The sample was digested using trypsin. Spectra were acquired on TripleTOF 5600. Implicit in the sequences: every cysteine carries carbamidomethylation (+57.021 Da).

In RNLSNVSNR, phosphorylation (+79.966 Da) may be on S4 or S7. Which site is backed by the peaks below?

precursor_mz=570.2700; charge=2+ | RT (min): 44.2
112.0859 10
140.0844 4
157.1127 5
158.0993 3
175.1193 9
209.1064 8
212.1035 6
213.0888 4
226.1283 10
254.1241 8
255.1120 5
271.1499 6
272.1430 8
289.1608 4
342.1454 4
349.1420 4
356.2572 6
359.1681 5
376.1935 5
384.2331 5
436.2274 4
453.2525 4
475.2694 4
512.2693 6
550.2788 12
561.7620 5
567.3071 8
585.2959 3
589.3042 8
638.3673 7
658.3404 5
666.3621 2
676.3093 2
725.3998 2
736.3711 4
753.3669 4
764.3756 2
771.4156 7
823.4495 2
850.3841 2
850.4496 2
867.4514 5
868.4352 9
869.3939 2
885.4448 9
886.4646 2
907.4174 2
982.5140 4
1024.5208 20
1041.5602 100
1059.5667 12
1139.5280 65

The evidence from y3+ at 376.1935, y4+ at 475.2694 and y5+ at 589.3042 fits S4 and not S7. The site is S4, and the peptide is written RNLS[Phospho]NVSNR.

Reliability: 99%
Peaks accounted for: immonium R-NH3 (112.09) | y1+ (175.12) | b2-NH3+ (254.12) | b2+ (271.15) | y2+ (289.16) | y3-NH3+ (359.17) | y3+ (376.19) | b3+ (384.23) | b4-H3PO4+ (453.25) | y4+ (475.27) | prec-NH3++ (561.76) | b5-H3PO4+ (567.31) | y5+ (589.30) | b6-H3PO4+ (666.36) | y7-H3PO4+ (771.42) | b8-H3PO4+ (867.45) | y7+ (869.39) | y8-H3PO4+ (885.44) | prec+ (1139.53)